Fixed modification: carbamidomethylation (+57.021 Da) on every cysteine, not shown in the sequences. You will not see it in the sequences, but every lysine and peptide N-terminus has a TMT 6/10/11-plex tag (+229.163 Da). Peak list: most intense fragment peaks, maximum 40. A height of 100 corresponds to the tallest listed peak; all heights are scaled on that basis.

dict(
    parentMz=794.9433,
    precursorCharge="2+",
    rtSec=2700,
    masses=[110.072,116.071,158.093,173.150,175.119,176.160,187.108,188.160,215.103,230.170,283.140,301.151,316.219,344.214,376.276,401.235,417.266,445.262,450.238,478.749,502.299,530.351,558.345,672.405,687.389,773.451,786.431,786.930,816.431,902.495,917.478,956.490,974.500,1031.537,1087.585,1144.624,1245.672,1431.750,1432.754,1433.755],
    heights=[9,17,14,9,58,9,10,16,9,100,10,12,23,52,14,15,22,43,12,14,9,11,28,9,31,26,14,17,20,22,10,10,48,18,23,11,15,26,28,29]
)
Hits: {"NTIEETGILAE(+14.02)R": "90%"}
Chemical formula: C65[13C]4H118N17[15N]O24; Monoisotopic mass: 1587.8671 Da; Precursor error: +3.1 ppm; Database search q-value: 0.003; From protein: Laminin subunit gamma-1 (Lamc1, P02468); Protein's organism: Mus musculus; Order not fixed by the main ion series: L9-E11
Peak annotations: y1-NH3 158.093, y1 175.119, int AE(+14.02)-CO 187.108, int AE(+14.02) 215.103, intact tag 230.170, y2-NH3 301.151, a1 316.219, b1 344.214, a2 417.266, b2 445.262, y4 502.299, a3 530.351, b3 558.345, y6 672.405, b4 687.389, y7 773.451, precursor-NH3^2+ 786.431, precursor-NH3^2+ 13C 786.930, b5 816.431, y8 902.495, b6 917.478, b7-H2O 956.490, b7 974.500, y9 1031.537, b8 1087.585, y10 1144.624, y11 1245.672

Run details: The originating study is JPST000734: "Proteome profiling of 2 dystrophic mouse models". In terms of species, the sample is from Mus musculus. Sample conditions: strain: C57BL/6 background; material: tibialis anterior muscle; health: mixed: healthy and Duchenne muscular dystrophy models; multiplexed genotypes: wild type, mdx, mdx52 (3 mice each); fraction: IEF fraction 48. Protein digestion was performed with trypsin. Tandem mass spectra were obtained on Q Exactive by means of HCD fragmentation.